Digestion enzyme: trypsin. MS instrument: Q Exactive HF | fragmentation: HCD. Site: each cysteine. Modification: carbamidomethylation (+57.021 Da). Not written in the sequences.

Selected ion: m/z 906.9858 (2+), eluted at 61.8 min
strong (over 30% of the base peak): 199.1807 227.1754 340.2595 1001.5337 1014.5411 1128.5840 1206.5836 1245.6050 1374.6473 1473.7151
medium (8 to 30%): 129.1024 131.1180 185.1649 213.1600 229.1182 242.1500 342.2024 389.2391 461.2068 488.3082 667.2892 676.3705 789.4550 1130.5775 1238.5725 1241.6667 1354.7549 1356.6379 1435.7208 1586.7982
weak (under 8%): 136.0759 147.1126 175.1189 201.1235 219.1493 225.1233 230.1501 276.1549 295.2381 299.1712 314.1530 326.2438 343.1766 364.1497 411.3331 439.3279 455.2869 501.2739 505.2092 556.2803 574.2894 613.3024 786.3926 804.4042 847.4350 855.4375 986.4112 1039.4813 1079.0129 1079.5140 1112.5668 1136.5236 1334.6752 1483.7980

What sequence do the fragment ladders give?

Precursor (2+) at m/z 906.9858: neutral mass 1811.957 Da.

y ladder as read from the C-terminus, with water plus a proton (19.018) as the base:
y1 147.1126: +128.0948 = K
y2 276.1549: +129.0423 = E
y3 389.2391: +113.0842 = L/I
y4 488.3082: +99.0691 = V
y6 676.3705: +188.0623 = a gap that may be G + M, or S + T (this step gives no order)
y7 789.4550: +113.0845 = L/I
y9 1001.5337: +212.0787 = a gap that may be D + P (this step gives no order)
y10 1130.5775: +129.0438 = E
y11 1245.6050: +115.0275 = D
y12 1374.6473: +129.0423 = E
y13 1473.7151: +99.0678 = V
y14 1586.7982: +113.0831 = L/I
MH+ - last y ion: 226.17 = a mass that would fit L/I + L/I

b fragments, read from the N-terminus, starting with one proton (1.007):
b2 227.1754: +226.1681 = a mass that would fit L/I + L/I
b3 340.2595: +113.0841 = L/I
b4 439.3279: +99.0684 = V

Result: [gap 226.1681]LVEDE[gap 212.0787]L[gap 188.0623]VLEK, incomplete where a mass is shown. Each L may be isoleucine.

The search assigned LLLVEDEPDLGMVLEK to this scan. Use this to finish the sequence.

- LL: calculated 226.168, observed 226.1681
- PD: calculated 212.080, observed 212.0787
- GM: calculated 188.062, observed 188.0623
Total: 1811.959 Da calculated, 1811.957 Da from the precursor.

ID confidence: almost certain, 99%
Peaks accounted for: 129.1024 -> y1-H2O, 147.1126 -> y1, 185.1649 -> internal-LV-CO, 199.1807 -> a2, 201.1235 -> internal-VE-CO, 213.1600 -> internal-LV, 227.1754 -> b2, 229.1182 -> internal-VE, 276.1549 -> y2, 326.2438 -> internal-LLV, 340.2595 -> b3, 342.2024 -> internal-LVE, 389.2391 -> y3, 411.3331 -> a4, 439.3279 -> b4, 455.2869 -> internal-LLVE, 488.3082 -> y4, 501.2739 -> y9²⁺, 613.3024 -> internal-PDLGMV, 676.3705 -> y6, 789.4550 -> y7, 1001.5337 -> y9, 1112.5668 -> y10-H2O, 1130.5775 -> y10, 1245.6050 -> y11, 1356.6379 -> y12-H2O, 1374.6473 -> y12, 1473.7151 -> y13, 1586.7982 -> y14
Further peaks fit a co-eluting peptide: MTVELINPIAIEQGMR, charge 2, m/z 907.98; its peaks: 175.1189 -> y1, 461.2068 -> b4, 574.2894 -> b5, 804.4042 -> y7, 1014.5411 -> y9, 1128.5840 -> y10, 1241.6667 -> y11, 1354.7549 -> y12, 1483.7980 -> y13